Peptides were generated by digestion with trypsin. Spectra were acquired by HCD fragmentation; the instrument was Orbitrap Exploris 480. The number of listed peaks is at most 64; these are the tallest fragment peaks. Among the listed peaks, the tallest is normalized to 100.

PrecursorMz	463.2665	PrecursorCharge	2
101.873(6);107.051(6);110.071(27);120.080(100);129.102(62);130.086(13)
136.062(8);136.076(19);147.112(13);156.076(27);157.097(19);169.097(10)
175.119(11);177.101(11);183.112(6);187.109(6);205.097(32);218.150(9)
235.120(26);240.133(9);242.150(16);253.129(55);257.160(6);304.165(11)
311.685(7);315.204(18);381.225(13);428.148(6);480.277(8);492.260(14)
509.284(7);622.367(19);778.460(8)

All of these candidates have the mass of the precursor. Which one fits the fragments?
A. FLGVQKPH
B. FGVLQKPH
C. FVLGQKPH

(B)
The number of matched b and y ions is 5 for A, 9 for B and 5 for C.

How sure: confident, 99%
Fragment assignments: y1 156.076; y2 253.129; y3 381.225; y4 509.284; y5 622.367; y5++ 311.685; y7 778.460; b2 205.097; b3 304.165; y2-H2O 235.120; y4-NH3 492.260; a2 177.101; internal GV-CO 129.102; internal GV 157.097; internal LQ 242.150; internal QK 257.160; immonium H 110.071; immonium F 120.080